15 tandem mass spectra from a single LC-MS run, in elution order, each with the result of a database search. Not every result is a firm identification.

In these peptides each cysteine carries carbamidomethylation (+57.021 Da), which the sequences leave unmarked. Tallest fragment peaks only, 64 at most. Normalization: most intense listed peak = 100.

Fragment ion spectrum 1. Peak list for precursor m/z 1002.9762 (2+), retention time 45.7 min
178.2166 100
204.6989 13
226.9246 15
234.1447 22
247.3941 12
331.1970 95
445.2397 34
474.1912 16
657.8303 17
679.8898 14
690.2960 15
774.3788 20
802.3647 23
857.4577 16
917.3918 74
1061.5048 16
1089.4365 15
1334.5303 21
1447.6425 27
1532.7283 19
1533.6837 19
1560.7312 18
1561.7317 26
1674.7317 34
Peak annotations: 331.20 is y3, 857.46 is y8, 1674.73 is b14
Match: CGCKRLEDEQPSTLSPK (confidence 55%)
Neutral mass: 2003.938 Da

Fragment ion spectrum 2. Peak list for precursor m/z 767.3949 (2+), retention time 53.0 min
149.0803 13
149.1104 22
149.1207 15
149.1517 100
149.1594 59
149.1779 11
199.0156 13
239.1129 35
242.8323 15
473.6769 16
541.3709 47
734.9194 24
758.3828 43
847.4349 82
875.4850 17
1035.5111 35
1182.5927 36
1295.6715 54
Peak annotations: 875.49 is y8, 1035.51 is y9, 1182.59 is y10, 1295.67 is y11, 239.11 is b2, 758.38 is precursor-H2O^2
Match: HTLFCGTTVIQTR (confidence 90%)
Elemental formula: C66H108N20O20S
Calculated mass: 1532.7769 Da
Neutral mass: 1532.775 Da

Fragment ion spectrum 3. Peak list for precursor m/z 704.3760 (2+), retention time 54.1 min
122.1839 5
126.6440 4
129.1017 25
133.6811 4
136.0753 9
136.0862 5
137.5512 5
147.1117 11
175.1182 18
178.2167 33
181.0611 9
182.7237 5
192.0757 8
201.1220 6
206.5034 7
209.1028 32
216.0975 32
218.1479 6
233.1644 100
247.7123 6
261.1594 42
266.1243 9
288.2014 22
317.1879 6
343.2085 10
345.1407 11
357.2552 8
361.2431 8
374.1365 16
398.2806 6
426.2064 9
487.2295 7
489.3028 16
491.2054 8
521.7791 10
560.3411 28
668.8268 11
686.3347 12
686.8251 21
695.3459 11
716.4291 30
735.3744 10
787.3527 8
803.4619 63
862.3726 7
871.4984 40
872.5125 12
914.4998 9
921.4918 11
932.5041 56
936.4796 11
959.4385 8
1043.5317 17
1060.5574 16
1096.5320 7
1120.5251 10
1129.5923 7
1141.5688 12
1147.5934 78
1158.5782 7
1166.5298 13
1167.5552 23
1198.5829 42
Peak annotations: 147.11 is y1, 361.24 is y3, 489.30 is y4, 560.34 is y5, 716.43 is y7, 803.46 is y8, 932.50 is y9, 1060.56 is y10, 1147.59 is y11, 261.16 is b2, 129.10 is y1-H2O, 914.50 is y9-H2O, 1043.53 is y10-NH3, 521.78 is y10-H2O^2, 1129.59 is y11-H2O, 233.16 is a2, 201.12 is internal-LS, 216.10 is internal-SQ, 345.14 is internal-SQE
Match: FLSQESGVAQTLK (confidence 99%)
Elemental formula: C62H102N16O21
Calculated mass: 1406.7405 Da
Neutral mass: 1406.737 Da

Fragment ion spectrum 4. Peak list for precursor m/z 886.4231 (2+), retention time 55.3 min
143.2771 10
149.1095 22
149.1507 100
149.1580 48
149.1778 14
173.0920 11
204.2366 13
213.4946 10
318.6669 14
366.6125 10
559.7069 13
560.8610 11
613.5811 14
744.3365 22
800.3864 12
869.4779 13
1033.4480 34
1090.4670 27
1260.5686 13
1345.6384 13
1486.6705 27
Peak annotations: 1033.45 is y8, 1090.47 is y9, 1260.57 is y11, 1486.67 is y13, 800.39 is y14^2, 173.09 is b2
Match: TALPEGLGPYCAETHR (confidence 90%)
Elemental formula: C76H118N22O25S
Calculated mass: 1770.8359 Da
Neutral mass: 1770.832 Da

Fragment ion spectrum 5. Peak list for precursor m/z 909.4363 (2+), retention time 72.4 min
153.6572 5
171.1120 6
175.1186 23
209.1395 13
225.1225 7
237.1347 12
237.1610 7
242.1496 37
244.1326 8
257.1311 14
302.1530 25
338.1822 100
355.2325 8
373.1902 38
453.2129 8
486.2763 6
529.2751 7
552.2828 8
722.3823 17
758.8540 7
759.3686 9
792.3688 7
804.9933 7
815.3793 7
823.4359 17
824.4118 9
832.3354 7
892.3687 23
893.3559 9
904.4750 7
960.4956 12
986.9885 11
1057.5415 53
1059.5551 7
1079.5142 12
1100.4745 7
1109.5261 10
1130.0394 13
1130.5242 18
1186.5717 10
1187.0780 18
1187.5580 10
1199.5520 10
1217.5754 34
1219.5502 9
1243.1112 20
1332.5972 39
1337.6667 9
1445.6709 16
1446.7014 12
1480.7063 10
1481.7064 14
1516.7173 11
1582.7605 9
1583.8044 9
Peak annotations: 175.12 is y1, 338.18 is y2, 453.21 is y3, 552.28 is y4, 722.38 is y6, 823.44 is y7, 960.50 is y8, 1057.54 is y9, 529.28 is y9^2, 1217.58 is y10, 1332.60 is y11, 1445.67 is y12, 1516.72 is y13, 758.85 is y13^2, 171.11 is b2, 302.15 is b3, 373.19 is b4, 486.28 is b5, 1480.71 is b14, 1199.55 is y10-H2O, 815.38 is y14-H2O^2, 1481.71 is b14+i
Match: GLMAIDCPHTGIVDYR (confidence 99%)
Elemental formula: C78H124N22O24S2
Calculated mass: 1816.8600 Da
Neutral mass: 1816.858 Da

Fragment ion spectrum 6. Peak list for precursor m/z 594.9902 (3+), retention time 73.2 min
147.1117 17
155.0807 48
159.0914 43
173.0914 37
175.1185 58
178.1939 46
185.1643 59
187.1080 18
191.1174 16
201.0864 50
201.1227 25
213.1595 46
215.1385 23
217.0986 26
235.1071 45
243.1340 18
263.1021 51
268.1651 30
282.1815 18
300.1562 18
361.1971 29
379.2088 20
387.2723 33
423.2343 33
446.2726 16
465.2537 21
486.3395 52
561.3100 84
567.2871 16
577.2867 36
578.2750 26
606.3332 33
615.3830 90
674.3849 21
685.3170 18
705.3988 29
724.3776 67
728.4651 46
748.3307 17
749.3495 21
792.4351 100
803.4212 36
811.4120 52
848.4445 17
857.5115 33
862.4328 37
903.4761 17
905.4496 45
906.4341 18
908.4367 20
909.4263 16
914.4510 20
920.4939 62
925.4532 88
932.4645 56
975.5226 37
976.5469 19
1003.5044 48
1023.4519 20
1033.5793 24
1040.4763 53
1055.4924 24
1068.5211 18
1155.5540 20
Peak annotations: 175.12 is y1, 387.27 is y3, 486.34 is y4, 615.38 is y5, 728.47 is y6, 857.51 is y7, 1055.49 is b9, 908.44 is b8-H2O, 909.43 is b8-NH3
Match: LKNPDTEQELEVLVR (confidence 90%)
Elemental formula: C77H131N21O27
Calculated mass: 1781.9523 Da
Neutral mass: 1781.949 Da
Probable second peptide in the scan: GPLQSVQVFGR [z=2] - 155.08 is b2, 268.17 is b3, 379.21 is y3, 606.33 is y5, 705.40 is y6, 792.44 is y7, 920.49 is y8, 1033.58 is y9

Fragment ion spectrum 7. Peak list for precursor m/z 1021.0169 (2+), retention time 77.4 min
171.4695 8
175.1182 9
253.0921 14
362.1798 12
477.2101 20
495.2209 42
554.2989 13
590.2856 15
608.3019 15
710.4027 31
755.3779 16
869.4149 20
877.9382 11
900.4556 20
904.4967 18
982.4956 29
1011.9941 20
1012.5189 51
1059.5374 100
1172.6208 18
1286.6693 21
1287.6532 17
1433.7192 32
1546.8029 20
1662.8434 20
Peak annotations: 554.30 is y4, 710.40 is y5, 1059.54 is y8, 1172.62 is y9, 1286.67 is y10, 1433.72 is y11, 1546.80 is y12, 495.22 is b4, 608.30 is b5, 755.38 is b6, 869.41 is b7, 982.50 is b8, 362.18 is b3-H2O, 477.21 is b4-H2O, 590.29 is b5-H2O, 1011.99 is precursor-H2O^2, 1012.52 is precursor-NH3^2, 253.09 is internal-HD
Match: ELHDLFNLPHDRPYFK (confidence 90%)
Elemental formula: C96H137N25O25
Calculated mass: 2040.0217 Da
Neutral mass: 2040.019 Da

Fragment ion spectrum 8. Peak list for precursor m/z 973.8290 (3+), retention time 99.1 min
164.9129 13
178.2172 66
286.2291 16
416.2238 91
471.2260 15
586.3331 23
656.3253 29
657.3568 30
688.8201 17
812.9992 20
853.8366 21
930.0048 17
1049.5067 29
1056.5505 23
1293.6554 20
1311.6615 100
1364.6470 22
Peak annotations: 416.22 is y4, 586.33 is y6, 657.36 is y7, 1056.55 is y11, 1311.66 is y14, 656.33 is y14^2, 1293.66 is y14-H2O
Match: VEGGSPTLGLLGGSPSAQPGTGNVEAGIPSGR (confidence 60%)
Neutral mass: 2918.465 Da

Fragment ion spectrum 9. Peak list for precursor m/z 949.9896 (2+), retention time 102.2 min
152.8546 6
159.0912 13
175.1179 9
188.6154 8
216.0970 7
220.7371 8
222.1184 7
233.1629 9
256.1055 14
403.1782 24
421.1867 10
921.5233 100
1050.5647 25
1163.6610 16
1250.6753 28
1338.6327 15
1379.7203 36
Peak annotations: 175.12 is y1, 921.52 is y8, 1050.56 is y9, 1163.66 is y10, 1250.68 is y11, 1379.72 is y12, 421.19 is b3, 256.11 is b2-H2O, 403.18 is b3-H2O, 159.09 is W immonium
Match: WSFVESLEPSHVVQVR (confidence 90%)
Elemental formula: C87H131N23O25
Calculated mass: 1897.9686 Da
Neutral mass: 1897.965 Da

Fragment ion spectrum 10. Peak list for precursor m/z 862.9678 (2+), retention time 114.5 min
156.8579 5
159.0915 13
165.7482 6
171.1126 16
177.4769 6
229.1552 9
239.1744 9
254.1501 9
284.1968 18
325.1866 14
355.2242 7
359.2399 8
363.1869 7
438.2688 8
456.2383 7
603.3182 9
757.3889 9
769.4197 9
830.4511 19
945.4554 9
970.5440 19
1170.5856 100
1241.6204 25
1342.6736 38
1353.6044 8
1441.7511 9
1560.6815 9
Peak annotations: 830.45 is y7, 1170.59 is y10, 1241.62 is y11, 1342.67 is y12, 1441.75 is y13, 171.11 is b2, 284.20 is b3, 159.09 is W immonium
Match: VALVTAPQDLWVEAGR (confidence 90%)
Elemental formula: C78H125N21O23
Calculated mass: 1723.9257 Da
Neutral mass: 1723.921 Da

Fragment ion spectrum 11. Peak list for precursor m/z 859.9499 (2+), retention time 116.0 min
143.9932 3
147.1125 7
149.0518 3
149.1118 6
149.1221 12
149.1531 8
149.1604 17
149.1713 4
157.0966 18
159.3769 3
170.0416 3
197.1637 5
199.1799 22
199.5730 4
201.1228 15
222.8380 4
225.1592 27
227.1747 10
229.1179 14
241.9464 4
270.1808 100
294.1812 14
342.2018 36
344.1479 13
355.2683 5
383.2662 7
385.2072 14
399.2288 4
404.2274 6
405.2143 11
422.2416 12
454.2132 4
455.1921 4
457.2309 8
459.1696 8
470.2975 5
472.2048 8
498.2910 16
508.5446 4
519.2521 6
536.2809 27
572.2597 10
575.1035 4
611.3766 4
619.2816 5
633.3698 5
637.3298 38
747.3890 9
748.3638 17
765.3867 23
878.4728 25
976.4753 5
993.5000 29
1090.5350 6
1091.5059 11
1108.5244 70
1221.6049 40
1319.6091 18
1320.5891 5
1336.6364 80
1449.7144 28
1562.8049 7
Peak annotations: 147.11 is y1, 294.18 is y2, 422.24 is y3, 536.28 is y4, 637.33 is y5, 765.39 is y6, 878.47 is y7, 993.50 is y8, 1108.52 is y9, 1221.60 is y10, 1336.64 is y11, 1449.71 is y12, 1562.80 is y13, 157.10 is b2, 270.18 is b3, 383.27 is b4, 498.29 is b5, 611.38 is b6, 404.23 is y3-H2O, 405.21 is y3-NH3, 519.25 is y4-NH3, 748.36 is y6-NH3, 976.48 is y8-NH3, 1091.51 is y9-NH3, 1319.61 is y11-NH3, 355.27 is a4, 470.30 is a5, 199.18 is internal-LL-CO, 201.12 is internal-LD-CO, 227.17 is internal-LL, 229.12 is internal-LD, 342.20 is internal-LLD, 457.23 is internal-LDID, 459.17 is internal-DIDD, 472.20 is internal-DDLQ
Match: GVLLDIDDLQTNQFK (confidence 99%)
Elemental formula: C76H123N19O26
Calculated mass: 1717.8887 Da
Neutral mass: 1717.885 Da

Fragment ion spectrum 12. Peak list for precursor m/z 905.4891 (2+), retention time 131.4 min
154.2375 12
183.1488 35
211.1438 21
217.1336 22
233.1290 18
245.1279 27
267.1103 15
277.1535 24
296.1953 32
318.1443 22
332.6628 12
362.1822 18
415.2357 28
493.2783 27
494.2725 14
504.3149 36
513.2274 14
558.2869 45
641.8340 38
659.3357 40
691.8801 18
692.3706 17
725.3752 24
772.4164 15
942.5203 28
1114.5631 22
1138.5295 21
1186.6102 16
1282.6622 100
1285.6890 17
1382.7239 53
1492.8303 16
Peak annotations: 942.52 is b8, 1186.61 is b10, 1285.69 is b11, 1382.72 is b12
Match: KFVIPLDEDEVPPGVR (confidence 50%); alternatively PKPNGRTVEVAEGEAVR via the M+1 peak (confidence 15%)
The fragments do not clearly separate these candidates.
Neutral mass: 1808.964 Da

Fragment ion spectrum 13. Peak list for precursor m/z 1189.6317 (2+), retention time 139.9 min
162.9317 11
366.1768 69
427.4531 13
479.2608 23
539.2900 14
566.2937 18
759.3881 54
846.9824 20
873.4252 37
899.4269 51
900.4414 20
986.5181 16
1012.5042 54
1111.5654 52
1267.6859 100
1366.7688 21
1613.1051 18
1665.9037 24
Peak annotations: 759.39 is y7, 873.43 is y8, 986.52 is y9, 1267.69 is y12, 1366.77 is y13, 1665.90 is y16, 366.18 is b3, 479.26 is b4, 566.29 is b5, 899.43 is b8, 1012.50 is b9, 1111.57 is b10
Match: IDHLSFGELVPAIINPLDGTEK (confidence 90%)
Elemental formula: C108H172N26O34
Calculated mass: 2377.2529 Da
Neutral mass: 2377.249 Da

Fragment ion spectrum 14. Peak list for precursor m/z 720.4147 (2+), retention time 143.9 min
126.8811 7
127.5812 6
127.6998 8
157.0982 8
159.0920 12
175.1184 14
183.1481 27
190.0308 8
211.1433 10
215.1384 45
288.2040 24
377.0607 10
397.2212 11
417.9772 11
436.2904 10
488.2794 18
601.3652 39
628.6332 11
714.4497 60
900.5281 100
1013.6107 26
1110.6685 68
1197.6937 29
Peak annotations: 175.12 is y1, 288.20 is y2, 488.28 is y4, 601.37 is y5, 714.45 is y6, 900.53 is y7, 1013.61 is y8, 1110.67 is y9, 1197.69 is y10, 215.14 is a2, 183.15 is internal-PL-CO, 211.14 is internal-PL, 397.22 is internal-PLW, 159.09 is W immonium
Match: ELSPLWLLAELR (confidence 99%)
Elemental formula: C68H110N16O18
Calculated mass: 1438.8184 Da
Neutral mass: 1438.815 Da

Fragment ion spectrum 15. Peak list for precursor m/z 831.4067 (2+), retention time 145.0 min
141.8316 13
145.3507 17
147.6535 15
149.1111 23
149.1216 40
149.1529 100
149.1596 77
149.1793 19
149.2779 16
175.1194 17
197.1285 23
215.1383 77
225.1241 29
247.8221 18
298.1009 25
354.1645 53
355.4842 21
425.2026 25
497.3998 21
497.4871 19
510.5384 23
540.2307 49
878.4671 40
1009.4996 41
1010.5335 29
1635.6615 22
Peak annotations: 878.47 is y7, 1009.50 is y8, 225.12 is b2, 354.16 is b3, 425.20 is b4, 540.23 is b5, 197.13 is a2
Match: (-17.03)-QLEADIMDINEIFK (confidence 90%)
Elemental formula: C74H116N16O25S
Calculated mass: 1660.8018 Da
Neutral mass: 1660.799 Da

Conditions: The sample under study is from Homo sapiens. The sample: material: retinal pigment epithelium, organelle-enriched fraction; clinical group: early AMD (Minnesota Grading System stage 2). Enzyme: trypsin. Run on Orbitrap Fusion Lumos.